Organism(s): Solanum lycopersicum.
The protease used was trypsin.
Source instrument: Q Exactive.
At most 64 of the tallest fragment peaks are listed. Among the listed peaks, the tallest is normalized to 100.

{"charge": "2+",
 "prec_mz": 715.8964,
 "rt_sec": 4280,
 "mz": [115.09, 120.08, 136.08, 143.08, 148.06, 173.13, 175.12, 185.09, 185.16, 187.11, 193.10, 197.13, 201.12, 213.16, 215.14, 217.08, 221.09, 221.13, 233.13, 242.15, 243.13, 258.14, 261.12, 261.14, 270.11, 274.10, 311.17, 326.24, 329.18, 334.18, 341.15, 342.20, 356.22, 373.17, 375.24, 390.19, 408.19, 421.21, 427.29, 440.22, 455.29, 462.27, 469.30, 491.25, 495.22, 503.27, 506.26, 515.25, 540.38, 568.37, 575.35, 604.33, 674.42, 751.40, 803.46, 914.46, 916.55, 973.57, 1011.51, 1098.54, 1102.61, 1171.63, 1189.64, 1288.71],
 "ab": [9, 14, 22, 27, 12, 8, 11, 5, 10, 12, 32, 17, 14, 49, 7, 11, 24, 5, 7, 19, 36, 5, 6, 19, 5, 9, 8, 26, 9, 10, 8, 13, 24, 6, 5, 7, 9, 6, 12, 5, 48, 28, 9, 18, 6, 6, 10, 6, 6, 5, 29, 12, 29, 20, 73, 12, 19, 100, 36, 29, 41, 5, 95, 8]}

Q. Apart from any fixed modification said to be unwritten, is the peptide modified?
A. No, none.

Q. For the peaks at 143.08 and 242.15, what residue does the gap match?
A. Between the peaks lies a gap of 99.07, matching valine (V), for which the residue mass is 99.07.

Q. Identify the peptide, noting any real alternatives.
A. AAVSEGIEVISLSR (high)

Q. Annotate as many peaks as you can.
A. 115.09 is a2 | 143.08 is b2 | 173.13 is internal IS-CO | 175.12 is y1 | 185.16 is internal VI-CO | 187.11 is internal VS | 201.12 is internal IS | 213.16 is internal VI | 215.14 is internal IE-CO | 217.08 is internal SE | 242.15 is b3 | 243.13 is internal IE | 258.14 is internal AVS | 274.10 is internal SEG | 311.17 is b4-H2O | 329.18 is b4 | 342.20 is internal IEV | 373.17 is internal VSEG | 375.24 is y3 | 440.22 is b5-H2O | 455.29 is internal IEVI | 462.27 is y4 | 515.25 is b6 | 575.35 is y5 | 674.42 is y6 | 803.46 is y7 | 916.55 is y8 | 973.57 is y9 | 1102.61 is y10 | 1171.63 is y11-H2O | 1189.64 is y11 | 1288.71 is y12
Likely interfering peptide: GYISPYFITNEK (2+, m/z 716.36): 221.09 is b2 | 334.18 is b3 | 421.21 is b4 | 491.25 is y4 | 604.33 is y5 | 751.40 is y6 | 914.46 is y7 | 1011.51 is y8 | 1098.54 is y9